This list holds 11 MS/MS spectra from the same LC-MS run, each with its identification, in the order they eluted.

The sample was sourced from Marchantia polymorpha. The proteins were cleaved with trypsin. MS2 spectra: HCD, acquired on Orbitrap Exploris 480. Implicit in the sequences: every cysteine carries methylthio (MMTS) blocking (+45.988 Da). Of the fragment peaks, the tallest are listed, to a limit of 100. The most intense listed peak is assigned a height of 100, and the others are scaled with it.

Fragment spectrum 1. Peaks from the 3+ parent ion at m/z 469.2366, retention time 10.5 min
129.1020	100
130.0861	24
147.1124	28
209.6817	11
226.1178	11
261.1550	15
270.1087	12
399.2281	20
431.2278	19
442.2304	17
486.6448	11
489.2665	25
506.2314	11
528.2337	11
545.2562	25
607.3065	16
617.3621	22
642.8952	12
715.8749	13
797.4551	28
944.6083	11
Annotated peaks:
m/z 129.1020: y1-H2O
m/z 147.1124: y1
m/z 797.4551: y7-CH4SO
m/z 545.2562: b5
m/z 489.2665: y4
m/z 130.0861: y1-NH3
m/z 617.3621: y5
m/z 399.2281: y7-CH4SO++
m/z 431.2278: y7++
m/z 261.1550: y2
m/z 528.2337: b5-NH3
Peptide: KGTEEPM[Oxidation]KEVNK
Reliability: 90%
Modifications: oxidation on M7
Calculated monoisotopic mass: 1404.6919 Da
Mass error: -2.8 ppm
Protein: DEK-C domain-containing protein (AXG93_2958s1190, A0A176VFR9)

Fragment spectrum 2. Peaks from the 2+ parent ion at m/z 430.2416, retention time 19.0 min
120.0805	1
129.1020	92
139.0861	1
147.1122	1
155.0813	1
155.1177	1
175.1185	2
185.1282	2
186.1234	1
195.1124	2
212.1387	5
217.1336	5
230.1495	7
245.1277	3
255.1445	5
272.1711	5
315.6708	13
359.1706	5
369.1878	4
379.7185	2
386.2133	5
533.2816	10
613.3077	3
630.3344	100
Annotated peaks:
m/z 630.3344: y5
m/z 315.6708: y5++
m/z 533.2816: y4
m/z 230.1495: b2
m/z 212.1387: b2-H2O
m/z 272.1711: y2
m/z 255.1445: y2-NH3
m/z 386.2133: y3
m/z 359.1706: internal-PFN
m/z 217.1336: internal-PF-CO
m/z 369.1878: y3-NH3
m/z 613.3077: y5-NH3
m/z 245.1277: internal-PF
m/z 379.7185: y6++
m/z 175.1185: y1
m/z 120.0805: immonium F
Peptide: TKPFNPR
Reliability: 99%
Modifications: none
Calculated monoisotopic mass: 858.4712 Da
Mass error: -3.0 ppm

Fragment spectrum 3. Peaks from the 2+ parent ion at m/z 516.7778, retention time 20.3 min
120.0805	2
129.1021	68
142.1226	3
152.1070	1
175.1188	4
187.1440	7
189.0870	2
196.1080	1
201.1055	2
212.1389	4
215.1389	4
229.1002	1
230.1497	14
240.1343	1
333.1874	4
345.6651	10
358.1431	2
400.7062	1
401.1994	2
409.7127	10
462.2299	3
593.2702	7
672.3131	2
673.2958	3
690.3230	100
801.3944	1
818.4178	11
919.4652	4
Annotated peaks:
m/z 690.3230: y6
m/z 230.1497: internal-TK
m/z 818.4178: y7
m/z 345.6651: y6++
m/z 409.7127: y7++
m/z 187.1440: a2
m/z 593.2702: y5
m/z 919.4652: y8
m/z 333.1874: y3
m/z 175.1188: y1
m/z 212.1389: internal-TK-H2O
m/z 215.1389: b2
m/z 462.2299: y4
m/z 673.2958: y6-NH3
m/z 401.1994: y7-NH3++
m/z 672.3131: y6-H2O
m/z 358.1431: internal-PME
m/z 201.1055: internal-PM-CO
m/z 400.7062: y7-H2O++
m/z 229.1002: internal-PM
m/z 801.3944: y7-NH3
Peptide: LTKPMESAR
Reliability: 99%
Modifications: none
Calculated monoisotopic mass: 1031.5434 Da
Mass error: -2.2 ppm

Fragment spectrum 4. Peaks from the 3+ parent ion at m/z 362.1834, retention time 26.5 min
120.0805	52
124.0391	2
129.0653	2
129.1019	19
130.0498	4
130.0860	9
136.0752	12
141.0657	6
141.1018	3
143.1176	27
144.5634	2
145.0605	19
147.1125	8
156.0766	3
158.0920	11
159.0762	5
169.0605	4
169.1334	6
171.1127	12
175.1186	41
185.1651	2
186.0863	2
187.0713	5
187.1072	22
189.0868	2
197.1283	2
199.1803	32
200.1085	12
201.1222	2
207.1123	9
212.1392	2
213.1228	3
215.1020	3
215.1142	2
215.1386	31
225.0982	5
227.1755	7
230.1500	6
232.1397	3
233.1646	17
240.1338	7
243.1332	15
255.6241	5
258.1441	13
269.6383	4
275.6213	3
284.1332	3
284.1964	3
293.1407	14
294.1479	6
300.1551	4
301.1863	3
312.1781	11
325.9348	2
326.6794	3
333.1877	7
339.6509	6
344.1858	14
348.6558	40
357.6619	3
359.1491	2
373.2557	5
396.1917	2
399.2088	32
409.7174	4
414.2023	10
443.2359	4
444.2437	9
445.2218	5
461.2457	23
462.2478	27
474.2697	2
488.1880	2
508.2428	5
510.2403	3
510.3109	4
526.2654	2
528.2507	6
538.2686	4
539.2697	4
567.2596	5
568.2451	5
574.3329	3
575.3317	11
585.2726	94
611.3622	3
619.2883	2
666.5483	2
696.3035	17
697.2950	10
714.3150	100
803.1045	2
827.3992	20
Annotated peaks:
m/z 714.3150: y6
m/z 585.2726: y5
m/z 175.1186: y1
m/z 348.6558: y6-H2O++
m/z 399.2088: y3
m/z 199.1803: internal-LI-CO
m/z 215.1386: internal-IE-CO
m/z 143.1176: internal-GL-CO
m/z 827.3992: y7
m/z 145.0605: b2
m/z 696.3035: y6-H2O
m/z 243.1332: internal-IE
m/z 293.1407: y5++
m/z 258.1441: b3
m/z 200.1085: y3++
m/z 171.1127: internal-GL
m/z 158.0920: y1-NH3
m/z 312.1781: y2
m/z 697.2950: y6-NH3
m/z 414.2023: y7++
m/z 227.1755: internal-LI
m/z 240.1338: b3-H2O
m/z 528.2507: y4
m/z 230.1500: a3
m/z 568.2451: y5-NH3
m/z 225.0982: internal-SH
m/z 255.6241: y4-H2O++
m/z 187.0713: internal-EG
m/z 159.0762: internal-EG-CO
m/z 567.2596: y5-H2O
m/z 300.1551: internal-IEG
m/z 169.0605: internal-EG-H2O
m/z 284.1964: internal-GLI
m/z 357.6619: y6++
m/z 284.1332: y5-H2O++
m/z 510.2403: y4-H2O
Peptide: SGLIEGESHR
Reliability: 99%
Modifications: none
Calculated monoisotopic mass: 1083.5309 Da
Mass error: -2.3 ppm

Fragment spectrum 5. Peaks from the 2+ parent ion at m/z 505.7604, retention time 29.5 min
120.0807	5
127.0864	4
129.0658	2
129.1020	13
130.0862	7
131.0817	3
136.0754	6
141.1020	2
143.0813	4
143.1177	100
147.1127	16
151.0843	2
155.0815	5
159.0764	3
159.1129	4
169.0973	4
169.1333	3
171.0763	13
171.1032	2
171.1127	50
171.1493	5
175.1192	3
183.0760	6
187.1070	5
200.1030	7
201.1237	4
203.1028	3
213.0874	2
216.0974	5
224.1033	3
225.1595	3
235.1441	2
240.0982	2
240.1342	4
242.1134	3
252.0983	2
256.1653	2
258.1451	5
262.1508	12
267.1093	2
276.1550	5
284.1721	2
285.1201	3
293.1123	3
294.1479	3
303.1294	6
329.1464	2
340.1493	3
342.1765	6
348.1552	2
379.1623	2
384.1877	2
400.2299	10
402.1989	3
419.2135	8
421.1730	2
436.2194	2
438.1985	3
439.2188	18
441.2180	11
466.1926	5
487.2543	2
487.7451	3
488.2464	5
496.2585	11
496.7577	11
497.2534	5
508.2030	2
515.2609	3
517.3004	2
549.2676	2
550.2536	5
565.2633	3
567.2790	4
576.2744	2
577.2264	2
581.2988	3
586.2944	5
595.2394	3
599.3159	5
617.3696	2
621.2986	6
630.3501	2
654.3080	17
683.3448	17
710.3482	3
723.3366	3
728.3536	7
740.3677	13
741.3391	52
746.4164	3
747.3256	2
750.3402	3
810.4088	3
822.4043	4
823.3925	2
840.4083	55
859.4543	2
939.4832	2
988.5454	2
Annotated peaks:
m/z 143.1177: a2
m/z 840.4083: y7
m/z 741.3391: y6
m/z 171.1127: b2
m/z 439.2188: y3
m/z 654.3080: y5
m/z 147.1127: y1
m/z 129.1020: y1-H2O
m/z 496.7577: parent-H2O++
m/z 130.0862: y1-NH3
m/z 136.0754: immonium Y
m/z 303.1294: internal-SSQ
m/z 187.1070: internal-VS
m/z 216.0974: internal-SQ
m/z 466.1926: internal-SSQY
m/z 550.2536: y4-NH3
m/z 276.1550: y2
m/z 258.1451: y2-H2O
m/z 159.1129: internal-VS-CO
m/z 822.4043: y7-H2O
m/z 169.0973: internal-VS-H2O
m/z 567.2790: y4
m/z 402.1989: internal-VSSQ
m/z 285.1201: internal-SSQ-H2O
m/z 723.3366: y6-H2O
m/z 293.1123: internal-YE
m/z 379.1623: internal-SQY
m/z 549.2676: y4-H2O
m/z 508.2030: internal-SQYE
m/z 939.4832: y8
m/z 421.1730: internal-QYE
Peptide: AVVSSQYEK
Reliability: 99%
Modifications: none
Calculated monoisotopic mass: 1009.5080 Da
Mass error: -1.8 ppm

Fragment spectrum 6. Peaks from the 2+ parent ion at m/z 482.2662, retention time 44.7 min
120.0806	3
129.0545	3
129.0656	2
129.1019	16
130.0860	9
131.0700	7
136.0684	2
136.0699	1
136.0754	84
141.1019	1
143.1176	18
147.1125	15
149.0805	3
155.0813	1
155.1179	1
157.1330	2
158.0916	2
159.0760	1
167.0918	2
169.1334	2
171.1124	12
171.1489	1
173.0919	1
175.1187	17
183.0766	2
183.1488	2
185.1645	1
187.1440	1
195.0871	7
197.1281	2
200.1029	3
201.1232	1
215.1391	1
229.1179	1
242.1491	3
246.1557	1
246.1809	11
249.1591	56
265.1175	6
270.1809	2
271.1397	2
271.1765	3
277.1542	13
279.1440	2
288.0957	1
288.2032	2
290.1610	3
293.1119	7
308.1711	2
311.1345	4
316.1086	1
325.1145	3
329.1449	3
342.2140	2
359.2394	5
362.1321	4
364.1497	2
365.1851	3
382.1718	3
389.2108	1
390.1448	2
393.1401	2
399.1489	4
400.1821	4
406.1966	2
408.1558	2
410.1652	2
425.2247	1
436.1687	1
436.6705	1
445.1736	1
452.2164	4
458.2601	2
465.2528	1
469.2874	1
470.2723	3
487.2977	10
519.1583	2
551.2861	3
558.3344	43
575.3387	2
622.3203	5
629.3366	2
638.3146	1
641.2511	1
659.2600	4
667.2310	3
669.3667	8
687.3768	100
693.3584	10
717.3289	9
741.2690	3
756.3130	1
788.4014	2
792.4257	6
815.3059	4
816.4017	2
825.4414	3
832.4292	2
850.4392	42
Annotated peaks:
m/z 687.3768: y6
m/z 136.0754: immonium Y
m/z 249.1591: a2
m/z 558.3344: y5
m/z 850.4392: y7
m/z 175.1187: y1
m/z 277.1542: b2
m/z 487.2977: y4
m/z 669.3667: y6-H2O
m/z 293.1119: internal-YE
m/z 265.1175: internal-YE-CO
m/z 359.2394: y3
m/z 400.1821: internal-EAQA
m/z 311.1345: internal-EAQ-H2O
m/z 271.1765: y2-NH3
m/z 470.2723: y4-NH3
m/z 200.1029: internal-AQ
m/z 329.1449: internal-EAQ
m/z 288.2032: y2
m/z 406.1966: b3
m/z 271.1397: internal-AQA
m/z 158.0916: y1-NH3
m/z 342.2140: y3-NH3
m/z 364.1497: internal-YEA
m/z 832.4292: y7-H2O
m/z 469.2874: y4-H2O
Peptide: LYEAQAIR
Reliability: 99%
Modifications: none
Calculated monoisotopic mass: 962.5185 Da
Mass error: -0.7 ppm
Protein: Uncharacterized protein (AXG93_4751s1330, A0A176VHF4)
Further peaks fit a co-eluting peptide: AVVAAVSSMK, charge 2, m/z 481.77; its peaks: y1 147.1125, b2 171.1124, b3 270.1809, y3 365.1851, y4 452.2164, y5 551.2861, y6 622.3203, y7 693.3584, y8 792.4257

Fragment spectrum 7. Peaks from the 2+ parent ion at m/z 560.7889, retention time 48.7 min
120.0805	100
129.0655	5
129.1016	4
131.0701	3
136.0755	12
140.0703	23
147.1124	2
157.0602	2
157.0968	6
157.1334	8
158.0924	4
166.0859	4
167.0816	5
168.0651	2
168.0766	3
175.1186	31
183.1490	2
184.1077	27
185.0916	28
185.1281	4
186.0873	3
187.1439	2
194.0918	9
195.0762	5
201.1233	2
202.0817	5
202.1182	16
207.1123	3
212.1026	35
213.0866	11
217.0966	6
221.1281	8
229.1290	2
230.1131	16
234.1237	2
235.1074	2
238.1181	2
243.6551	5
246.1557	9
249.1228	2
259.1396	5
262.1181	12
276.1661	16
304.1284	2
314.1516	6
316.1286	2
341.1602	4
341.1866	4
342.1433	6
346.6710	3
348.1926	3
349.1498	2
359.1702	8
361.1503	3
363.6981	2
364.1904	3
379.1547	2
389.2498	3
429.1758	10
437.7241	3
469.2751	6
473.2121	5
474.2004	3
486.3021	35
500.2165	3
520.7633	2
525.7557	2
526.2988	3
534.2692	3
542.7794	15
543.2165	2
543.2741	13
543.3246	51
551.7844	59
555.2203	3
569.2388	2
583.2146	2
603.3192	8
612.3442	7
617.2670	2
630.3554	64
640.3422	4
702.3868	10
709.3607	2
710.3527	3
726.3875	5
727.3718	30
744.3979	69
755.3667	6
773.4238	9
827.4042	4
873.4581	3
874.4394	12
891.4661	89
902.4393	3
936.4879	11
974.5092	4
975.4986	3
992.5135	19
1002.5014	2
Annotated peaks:
m/z 120.0805: immonium F
m/z 891.4661: y8
m/z 744.3979: y7
m/z 630.3554: y6
m/z 551.7844: parent-H2O++
m/z 543.3246: y5
m/z 212.1026: b2-H2O
m/z 486.3021: y4
m/z 175.1186: y1
m/z 727.3718: y7-NH3
m/z 992.5135: y9
m/z 230.1131: b2
m/z 276.1661: y2
m/z 202.1182: a2
m/z 262.1181: internal-FN
m/z 874.4394: y8-NH3
m/z 213.0866: b2-NH3
m/z 221.1281: internal-TF-CO
m/z 359.1702: b3-H2O
m/z 612.3442: y6-H2O
m/z 469.2751: y4-NH3
m/z 202.0817: internal-NS
m/z 259.1396: y2-NH3
m/z 726.3875: y7-H2O
m/z 473.2121: b4-H2O
m/z 974.5092: y9-H2O
m/z 158.0924: y1-NH3
m/z 827.4042: b8-H2O
m/z 364.1904: y7-NH3++
m/z 526.2988: y5-NH3
m/z 389.2498: y3
m/z 437.7241: y8-NH3++
m/z 873.4581: y8-H2O
m/z 474.2004: b4-NH3
m/z 249.1228: internal-TF
m/z 234.1237: internal-FN-CO
m/z 363.6981: y7-H2O++
m/z 617.2670: b6-H2O
m/z 349.1498: internal-FNS
Peptide: QTFNSGPLTR
Reliability: 99%
Modifications: none
Calculated monoisotopic mass: 1119.5673 Da
Mass error: -3.6 ppm
Protein: Uncharacterized protein (AXG93_3052s1140, A0A176WJ33)

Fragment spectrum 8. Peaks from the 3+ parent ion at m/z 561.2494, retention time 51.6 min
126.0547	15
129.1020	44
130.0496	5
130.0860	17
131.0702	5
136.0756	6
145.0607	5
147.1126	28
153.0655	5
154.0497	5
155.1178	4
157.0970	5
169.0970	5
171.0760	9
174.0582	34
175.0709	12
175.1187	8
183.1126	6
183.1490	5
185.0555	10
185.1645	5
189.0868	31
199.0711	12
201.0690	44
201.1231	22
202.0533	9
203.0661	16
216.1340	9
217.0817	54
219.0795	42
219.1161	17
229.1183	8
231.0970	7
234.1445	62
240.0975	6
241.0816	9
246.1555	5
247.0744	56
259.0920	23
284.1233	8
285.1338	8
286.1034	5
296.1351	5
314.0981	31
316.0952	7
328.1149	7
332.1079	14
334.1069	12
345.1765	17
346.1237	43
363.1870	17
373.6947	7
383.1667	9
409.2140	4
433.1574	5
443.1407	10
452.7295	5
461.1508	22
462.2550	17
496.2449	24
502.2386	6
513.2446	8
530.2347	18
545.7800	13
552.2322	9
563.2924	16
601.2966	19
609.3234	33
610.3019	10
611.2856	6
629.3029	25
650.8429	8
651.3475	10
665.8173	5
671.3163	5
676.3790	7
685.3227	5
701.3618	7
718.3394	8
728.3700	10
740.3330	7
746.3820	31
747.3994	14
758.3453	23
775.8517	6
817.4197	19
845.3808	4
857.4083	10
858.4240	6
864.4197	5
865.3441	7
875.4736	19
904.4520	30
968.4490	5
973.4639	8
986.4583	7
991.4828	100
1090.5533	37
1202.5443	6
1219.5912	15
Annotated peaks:
m/z 991.4828: y9
m/z 234.1445: y2
m/z 247.0744: b2
m/z 217.0817: internal-SE
m/z 129.1020: y1-H2O
m/z 346.1237: internal-SEE
m/z 219.0795: a2
m/z 1090.5533: y10
m/z 609.3234: y5
m/z 314.0981: internal-DSE-H2O
m/z 189.0868: internal-SE-CO
m/z 746.3820: y6
m/z 904.4520: y8
m/z 147.1126: y1
m/z 496.2449: y9++
m/z 259.0920: internal-EE
m/z 461.1508: internal-DSEE
m/z 201.1231: internal-EV-CO
m/z 601.2966: y11-H2O++
m/z 817.4197: y7
m/z 345.1765: y3-H2O
m/z 363.1870: y3
m/z 462.2550: y4
m/z 130.0860: y1-NH3
m/z 203.0661: internal-DS
m/z 1219.5912: y11
m/z 332.1079: internal-DSE
m/z 545.7800: y10++
m/z 199.0711: internal-SE-H2O
m/z 175.0709: internal-SS
m/z 334.1069: b3
m/z 185.0555: internal-DS-H2O
m/z 728.3700: y6-H2O
m/z 610.3019: y11++
m/z 383.1667: internal-SSAH
m/z 216.1340: y2-H2O
m/z 241.0816: internal-EE-H2O
m/z 229.1183: internal-EV
m/z 513.2446: internal-HFVE
m/z 973.4639: y9-H2O
m/z 285.1338: internal-HF
m/z 718.3394: y13++
m/z 373.6947: y6++
m/z 231.0970: internal-EE-CO
m/z 328.1149: internal-SEE-H2O
m/z 316.0952: b3-H2O
m/z 775.8517: y14++
m/z 665.8173: y12-H2O++
m/z 296.1351: internal-SAH
m/z 452.7295: y8++
m/z 409.2140: y7++
Peptide: MDSEEVSSAHFVESK
Reliability: 99%
Modifications: none
Calculated monoisotopic mass: 1680.7301 Da
Mass error: -2.2 ppm

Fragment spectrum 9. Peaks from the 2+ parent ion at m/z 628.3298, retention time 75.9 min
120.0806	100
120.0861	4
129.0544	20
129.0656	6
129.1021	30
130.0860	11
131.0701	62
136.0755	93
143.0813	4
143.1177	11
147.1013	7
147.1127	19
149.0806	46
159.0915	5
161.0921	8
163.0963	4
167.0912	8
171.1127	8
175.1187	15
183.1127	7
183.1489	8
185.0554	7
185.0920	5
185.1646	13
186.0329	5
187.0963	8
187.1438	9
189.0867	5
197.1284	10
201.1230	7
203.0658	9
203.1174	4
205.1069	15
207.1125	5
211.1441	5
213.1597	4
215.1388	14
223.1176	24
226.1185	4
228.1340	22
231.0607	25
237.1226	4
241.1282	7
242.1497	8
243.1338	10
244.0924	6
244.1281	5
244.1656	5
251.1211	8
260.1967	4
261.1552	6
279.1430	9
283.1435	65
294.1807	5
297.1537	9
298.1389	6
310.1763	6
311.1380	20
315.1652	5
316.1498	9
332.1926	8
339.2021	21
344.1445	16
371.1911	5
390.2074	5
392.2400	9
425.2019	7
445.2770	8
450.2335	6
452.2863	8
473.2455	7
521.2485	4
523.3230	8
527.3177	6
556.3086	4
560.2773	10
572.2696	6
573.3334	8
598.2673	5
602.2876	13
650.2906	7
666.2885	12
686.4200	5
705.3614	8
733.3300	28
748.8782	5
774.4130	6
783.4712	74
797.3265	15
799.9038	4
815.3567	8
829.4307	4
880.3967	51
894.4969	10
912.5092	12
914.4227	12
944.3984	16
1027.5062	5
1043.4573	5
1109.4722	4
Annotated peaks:
m/z 783.4712: y7
m/z 129.1021: y1-H2O
m/z 231.0607: b2
m/z 147.1127: y1
m/z 344.1445: b3
m/z 912.5092: y8
m/z 130.0860: y1-NH3
m/z 894.4969: y8-H2O
m/z 392.2400: y7++
m/z 203.0658: a2
m/z 316.1498: a3
m/z 573.3334: y5
m/z 332.1926: y3
m/z 445.2770: y4
m/z 261.1552: y2
m/z 686.4200: y6
m/z 244.1281: y2-NH3
m/z 315.1652: y3-NH3
m/z 556.3086: y5-NH3
Peptide: DDIEPLQLANK
Reliability: 99%
Modifications: none
Calculated monoisotopic mass: 1254.6456 Da
Mass error: -0.4 ppm
Protein: Proton pump-interactor 1 (AXG93_4280s1100, A0A176WN40)

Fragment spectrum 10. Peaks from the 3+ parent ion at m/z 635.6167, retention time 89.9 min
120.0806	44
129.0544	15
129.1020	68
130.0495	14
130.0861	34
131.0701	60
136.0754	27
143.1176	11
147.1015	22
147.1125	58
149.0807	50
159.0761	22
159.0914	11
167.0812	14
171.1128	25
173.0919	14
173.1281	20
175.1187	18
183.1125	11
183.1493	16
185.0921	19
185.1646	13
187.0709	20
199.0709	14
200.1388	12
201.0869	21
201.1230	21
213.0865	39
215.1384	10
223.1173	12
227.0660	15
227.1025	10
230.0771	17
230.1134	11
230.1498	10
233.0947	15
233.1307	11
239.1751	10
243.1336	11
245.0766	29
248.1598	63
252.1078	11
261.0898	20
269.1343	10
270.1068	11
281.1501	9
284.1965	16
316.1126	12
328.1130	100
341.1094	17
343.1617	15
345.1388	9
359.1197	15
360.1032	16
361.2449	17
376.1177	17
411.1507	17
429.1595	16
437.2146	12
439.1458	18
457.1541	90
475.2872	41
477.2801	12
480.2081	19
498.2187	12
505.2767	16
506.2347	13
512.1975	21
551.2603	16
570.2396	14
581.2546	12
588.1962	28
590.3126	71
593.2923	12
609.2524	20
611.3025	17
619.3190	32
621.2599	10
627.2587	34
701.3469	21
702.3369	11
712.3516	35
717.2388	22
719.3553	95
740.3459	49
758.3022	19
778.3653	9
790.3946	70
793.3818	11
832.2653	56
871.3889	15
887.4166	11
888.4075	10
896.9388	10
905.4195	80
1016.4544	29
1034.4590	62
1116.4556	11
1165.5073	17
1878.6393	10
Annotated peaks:
m/z 328.1130: internal-PDD
m/z 719.3553: y6
m/z 457.1541: internal-PDDE
m/z 905.4195: y8
m/z 590.3126: y5
m/z 790.3946: y7
m/z 129.1020: y1-H2O
m/z 248.1598: y2
m/z 1034.4590: y9
m/z 147.1125: y1
m/z 740.3459: b7
m/z 475.2872: y4
m/z 712.3516: a7
m/z 130.0861: y1-NH3
m/z 1016.4544: y9-H2O
m/z 588.1962: internal-PDDEM
m/z 171.1128: b2
m/z 717.2388: internal-PDDEME
m/z 701.3469: y6-H2O
m/z 376.1177: internal-DEM
m/z 341.1094: internal-EDN-H2O
m/z 1165.5073: y10
m/z 361.2449: y3
m/z 611.3025: b6
m/z 284.1965: b3
m/z 360.1032: internal-DDE
m/z 359.1197: internal-EDN
m/z 871.3889: b8
m/z 343.1617: internal-DNL
m/z 316.1126: internal-EDA
m/z 593.2923: b6-H2O
m/z 887.4166: y8-H2O
m/z 143.1176: a2
m/z 230.1498: y2-H2O
Peptide: LGIPDDEMEDAEDNLTK
Reliability: 99%
Modifications: none
Calculated monoisotopic mass: 1903.8357 Da
Mass error: -3.9 ppm
Protein: CP-type G domain-containing protein (AXG93_4697s1010, A0A176VR49)

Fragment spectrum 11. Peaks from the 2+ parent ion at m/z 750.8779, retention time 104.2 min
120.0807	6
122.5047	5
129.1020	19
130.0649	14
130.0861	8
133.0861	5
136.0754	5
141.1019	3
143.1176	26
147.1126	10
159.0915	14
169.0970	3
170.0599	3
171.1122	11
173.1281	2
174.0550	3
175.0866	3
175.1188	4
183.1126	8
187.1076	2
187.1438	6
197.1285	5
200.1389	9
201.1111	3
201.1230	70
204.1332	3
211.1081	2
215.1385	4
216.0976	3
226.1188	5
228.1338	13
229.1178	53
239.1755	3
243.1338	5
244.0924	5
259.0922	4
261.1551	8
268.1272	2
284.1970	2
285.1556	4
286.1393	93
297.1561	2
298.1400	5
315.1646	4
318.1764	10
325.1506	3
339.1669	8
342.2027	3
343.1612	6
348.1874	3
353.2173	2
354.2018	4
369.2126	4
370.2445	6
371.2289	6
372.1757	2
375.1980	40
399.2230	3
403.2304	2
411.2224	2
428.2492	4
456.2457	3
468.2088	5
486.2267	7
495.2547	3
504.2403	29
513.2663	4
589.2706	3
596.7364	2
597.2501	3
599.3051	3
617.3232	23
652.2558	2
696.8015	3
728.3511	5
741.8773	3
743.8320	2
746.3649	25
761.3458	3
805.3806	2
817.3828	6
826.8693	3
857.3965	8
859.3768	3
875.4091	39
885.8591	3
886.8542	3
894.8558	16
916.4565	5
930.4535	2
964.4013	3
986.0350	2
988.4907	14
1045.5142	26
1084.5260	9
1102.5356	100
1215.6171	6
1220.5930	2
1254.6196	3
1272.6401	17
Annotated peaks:
m/z 1102.5356: y12
m/z 286.1393: b3
m/z 201.1230: a2
m/z 229.1178: b2
m/z 375.1980: y5
m/z 875.4091: y9
m/z 504.2403: y6
m/z 143.1176: internal-LG-CO
m/z 1045.5142: y11
m/z 746.3649: y8
m/z 617.3232: y7
m/z 129.1020: y1-H2O
m/z 1272.6401: y14
m/z 988.4907: y10
m/z 228.1338: internal-GLG
m/z 171.1122: internal-LG
m/z 147.1126: y1
m/z 318.1764: y4
m/z 1084.5260: y12-H2O
m/z 857.3965: y9-H2O
m/z 130.0861: y1-NH3
m/z 261.1551: y3
m/z 486.2267: y6-H2O
m/z 1215.6171: y13
m/z 371.2289: a4
m/z 728.3511: y8-H2O
m/z 243.1338: internal-LE
m/z 244.0924: internal-EGG
m/z 285.1556: internal-GLGG
m/z 215.1385: internal-LE-CO
m/z 513.2663: b6
m/z 428.2492: a5
m/z 259.0922: internal-EE
m/z 1254.6196: y14-H2O
m/z 204.1332: y2
m/z 456.2457: b5
m/z 741.8773: parent-H2O++
m/z 399.2230: b4
m/z 495.2547: b6-H2O
m/z 211.1081: b2-H2O
m/z 187.1076: y2-NH3
m/z 268.1272: b3-H2O
m/z 284.1970: internal-LGL
m/z 372.1757: internal-LEE
Peptide: DLGLGGLEELEGGGGK
Reliability: 99%
Modifications: none
Calculated monoisotopic mass: 1499.7468 Da
Mass error: -3.7 ppm